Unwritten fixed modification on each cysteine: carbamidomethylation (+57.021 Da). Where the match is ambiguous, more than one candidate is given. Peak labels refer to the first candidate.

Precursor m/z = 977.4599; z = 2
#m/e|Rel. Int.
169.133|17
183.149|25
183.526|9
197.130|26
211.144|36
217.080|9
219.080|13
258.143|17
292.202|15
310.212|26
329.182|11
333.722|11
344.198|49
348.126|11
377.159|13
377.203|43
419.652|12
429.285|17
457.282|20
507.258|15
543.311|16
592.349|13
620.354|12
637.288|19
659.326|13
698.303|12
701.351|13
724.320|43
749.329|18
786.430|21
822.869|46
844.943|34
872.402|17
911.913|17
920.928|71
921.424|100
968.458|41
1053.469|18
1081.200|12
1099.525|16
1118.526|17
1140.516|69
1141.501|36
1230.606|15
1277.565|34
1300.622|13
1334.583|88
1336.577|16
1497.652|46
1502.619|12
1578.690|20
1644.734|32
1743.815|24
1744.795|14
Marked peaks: {"377.203": "y3 +TEK", "637.288": "y5 +ME", "724.320": "y6 +S", "1053.469": "y9 +ESI", "1140.516": "y10 +S", "1277.565": "y11 +H", "1334.583": "y12 +G", "1497.652": "y13 +Y", "749.329": "y13^2", "1644.734": "y14 +F", "822.869": "y14^2", "1743.815": "y15 +V", "872.402": "y15^2", "920.928": "y16^2 +P", "211.144": "b2 +IP", "310.212": "b3 +V", "457.282": "b4 +F", "620.354": "b5 +Y", "1230.606": "b11", "659.326": "b12^2 +S", "258.143": "y2-H2O", "911.913": "y16-H2O^2", "292.202": "b3-H2O", "1099.525": "b10-H2O", "183.149": "a2", "429.285": "a4", "592.349": "a5", "968.458": "parent-H2O^2", "169.133": "internal PV-CO", "197.130": "internal PV", "219.080": "internal SM", "344.198": "internal PVF", "348.126": "internal SME", "507.258": "internal PVFY", "921.424": "y16^2+i"}
Assignment: IPVFYGHSESISMETEK
Match probability: 0.90
Calculated monoisotopic mass: 1952.9190 Da
Explained intensity: 78%
Cleavages seen: 11 of 16
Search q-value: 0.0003
Taxon: Aquifex aeolicus
Neutral mass: 1952.905 Da

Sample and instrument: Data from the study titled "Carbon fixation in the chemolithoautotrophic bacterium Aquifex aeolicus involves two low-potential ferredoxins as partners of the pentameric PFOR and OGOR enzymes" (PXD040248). This sample is of Aquifex aeolicus origin. Sample conditions: strain: VF5; material: cells; medium: SME mineral medium with thiosulfate under H2/CO2; time: late exponential phase; extract: total protein extract (5% SDS), S-Trap digestion. Proteins were digested with trypsin. Instrument: Q Exactive (fragmentation by HCD).